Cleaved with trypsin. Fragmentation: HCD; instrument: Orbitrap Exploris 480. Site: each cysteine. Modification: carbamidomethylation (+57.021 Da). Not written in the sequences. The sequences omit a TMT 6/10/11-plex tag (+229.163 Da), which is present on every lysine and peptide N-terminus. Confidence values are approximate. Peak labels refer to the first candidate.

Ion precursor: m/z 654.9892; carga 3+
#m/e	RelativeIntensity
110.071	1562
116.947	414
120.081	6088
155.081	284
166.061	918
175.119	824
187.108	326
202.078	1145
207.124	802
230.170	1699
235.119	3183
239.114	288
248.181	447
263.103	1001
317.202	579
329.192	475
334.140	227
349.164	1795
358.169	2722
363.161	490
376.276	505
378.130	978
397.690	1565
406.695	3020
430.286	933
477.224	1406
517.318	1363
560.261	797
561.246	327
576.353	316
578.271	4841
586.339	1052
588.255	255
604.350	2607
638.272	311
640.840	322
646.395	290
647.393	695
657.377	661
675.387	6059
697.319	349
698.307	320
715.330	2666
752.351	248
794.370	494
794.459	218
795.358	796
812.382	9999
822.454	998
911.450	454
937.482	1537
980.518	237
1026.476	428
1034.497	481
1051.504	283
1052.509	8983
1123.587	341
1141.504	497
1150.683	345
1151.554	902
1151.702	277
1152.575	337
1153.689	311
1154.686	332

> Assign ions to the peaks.
| m/z | ion |
|---|---|
| 175.12 | y1 +R |
| 477.22 | y4 +GNM |
| 239.11 | y4++ |
| 578.27 | y5 +T |
| 715.33 | y6 +H |
| 358.17 | y6++ |
| 812.38 | y7 +P |
| 406.70 | y7++ |
| 911.45 | y8 +V |
| 1026.48 | y9 +D |
| 1141.50 | y10 +D |
| 317.20 | b1 +S |
| 430.29 | b2 +L |
| 517.32 | b3 +S |
| 604.35 | b4 +S |
| 675.39 | b5 +A |
| 822.45 | b6 +F |
| 937.48 | b7 +D |
| 1052.51 | b8 +D |
| 560.26 | y5-H2O |
| 561.25 | y5-NH3 |
| 697.32 | y6-H2O |
| 698.31 | y6-NH3 |
| 349.16 | y6-H2O++ |
| 794.37 | y7-H2O |
| 795.36 | y7-NH3 |
| 397.69 | y7-H2O++ |
| 586.34 | b4-H2O |
| 657.38 | b5-H2O |
| 1034.50 | b8-H2O |
| 576.35 | a4 |
| 647.39 | a5 |
| 794.46 | a6 |
| 207.12 | PH-CO internal |
| 235.12 | PH internal |
| 263.10 | FD internal |
| 334.14 | AFD internal |
| 378.13 | FDD internal |
| 638.27 | PHTGNM internal |
| 110.07 | imm H |
| 120.08 | imm F |
| 230.17 | whole tag |

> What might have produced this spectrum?
1) SLSSAFDDVPHTGNMR 99%

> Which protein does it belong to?
Carboxypeptidase Q (EG352_01595, A0AAD1DT97, Chryseobacterium indologenes), residues 195 to 210.

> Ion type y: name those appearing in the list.
y1, y4, y5, y6, y7, y8, y9 and y10.

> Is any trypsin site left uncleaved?
Missed sites: 0.